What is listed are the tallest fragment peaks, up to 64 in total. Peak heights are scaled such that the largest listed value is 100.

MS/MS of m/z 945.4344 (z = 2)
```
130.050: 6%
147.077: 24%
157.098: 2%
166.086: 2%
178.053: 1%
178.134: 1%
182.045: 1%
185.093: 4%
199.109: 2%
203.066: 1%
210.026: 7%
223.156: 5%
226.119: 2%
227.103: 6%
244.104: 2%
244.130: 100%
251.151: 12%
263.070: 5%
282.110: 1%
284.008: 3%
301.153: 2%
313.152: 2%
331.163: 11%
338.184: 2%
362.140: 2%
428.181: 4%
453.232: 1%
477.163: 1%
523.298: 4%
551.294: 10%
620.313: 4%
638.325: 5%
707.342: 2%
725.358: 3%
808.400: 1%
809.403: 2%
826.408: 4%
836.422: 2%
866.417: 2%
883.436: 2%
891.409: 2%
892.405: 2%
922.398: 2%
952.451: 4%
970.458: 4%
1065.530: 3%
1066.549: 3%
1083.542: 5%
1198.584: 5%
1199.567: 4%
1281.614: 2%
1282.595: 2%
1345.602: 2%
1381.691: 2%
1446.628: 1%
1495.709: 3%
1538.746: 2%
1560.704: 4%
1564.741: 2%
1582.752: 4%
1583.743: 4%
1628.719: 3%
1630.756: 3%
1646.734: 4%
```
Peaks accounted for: 147.077 y1, 244.130 y2, 331.163 y3, 251.151 b2, 338.184 b3, 551.294 b5, 638.325 b6, 725.358 b7, 826.408 b8, 883.436 b9, 970.458 b10, 1083.542 b11, 1198.584 b12, 1345.602 b13, 1646.734 b16, 130.050 y1-NH3, 226.119 y2-H2O, 227.103 y2-NH3, 313.152 y3-H2O, 428.181 y4-H2O, 620.313 b6-H2O, 707.342 b7-H2O, 808.400 b8-H2O, 866.417 b9-NH3, 952.451 b10-H2O, 1065.530 b11-H2O, 1281.614 b13-CH4SO, 1495.709 b15-CH4SO, 1628.719 b16-H2O, 223.156 a2, 523.298 a5, 157.098 int(SP-CO), 185.093 int(SP), 203.066 int(DS), 263.070 int(DM(ox)), 301.153 int(SNV), 362.140 int(DM(ox)V), 477.163 int(DM(ox)VD)
Rank 1: HLSNVSSTGSIDM(ox)VDSPQ
Assignment confidence: 99%
Molecular formula: C76H124N22O32S; Monoisotopic mass: 1888.8473 Da; Matched intensity: 81%; Bond coverage: 14 of 17; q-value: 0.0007; Protein match: Microtubule-associated protein tau (MAPT, P10636); Order not fixed by the main ion series: H1-L2, N4-V5, V14-D15

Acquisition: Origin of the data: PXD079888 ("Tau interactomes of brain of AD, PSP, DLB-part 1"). Derived from Homo sapiens. Sample conditions: material: postmortem brain; clinical group: dementia with Lewy bodies; treatment: pull-down with T18 anti-misfolded tau antibody. Digestion: trypsin. Tandem mass spectra were obtained on Q Exactive by means of HCD fragmentation.